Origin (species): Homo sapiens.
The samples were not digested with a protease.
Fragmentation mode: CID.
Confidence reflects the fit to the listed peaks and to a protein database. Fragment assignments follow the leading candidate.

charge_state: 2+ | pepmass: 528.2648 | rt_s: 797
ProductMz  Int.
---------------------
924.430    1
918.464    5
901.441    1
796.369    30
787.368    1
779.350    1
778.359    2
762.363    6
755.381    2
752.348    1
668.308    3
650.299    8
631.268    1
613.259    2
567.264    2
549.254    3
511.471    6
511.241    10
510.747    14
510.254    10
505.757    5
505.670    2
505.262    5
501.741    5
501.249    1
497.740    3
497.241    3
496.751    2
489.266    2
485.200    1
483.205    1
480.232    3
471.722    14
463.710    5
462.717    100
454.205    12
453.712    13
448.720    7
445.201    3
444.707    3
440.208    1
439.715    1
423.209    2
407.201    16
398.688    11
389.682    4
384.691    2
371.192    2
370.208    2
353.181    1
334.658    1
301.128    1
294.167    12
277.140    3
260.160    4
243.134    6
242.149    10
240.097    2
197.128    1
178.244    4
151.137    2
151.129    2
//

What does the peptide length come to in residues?
Number of residues: 9.

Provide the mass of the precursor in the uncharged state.
1054.515 Da, calculated as (m/z − 1.00728) × 2.

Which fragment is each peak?
y2 260.160
y4 489.266
y7 762.363
y8 918.464
b2 294.167
b3 423.209
b4 480.232
b5 567.264
b6 668.308
b6 2+ 334.658
b7 796.369
b7 2+ 398.688
b8 924.430
b8 2+ 462.717
y2-H2O 242.149
y2-NH3 243.134
y3-H2O 370.208
y3-NH3 371.192
y8-NH3 901.441
b2-NH3 277.140
b5-H2O 549.254
b6-H2O 650.299
b7-H2O 778.359
b7-NH3 779.350
b7-H2O 2+ 389.682
b8-H2O 2+ 453.712
b8-NH3 2+ 454.205
int(STQQ) 445.201

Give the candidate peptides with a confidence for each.
HREGSTQQL [0.99]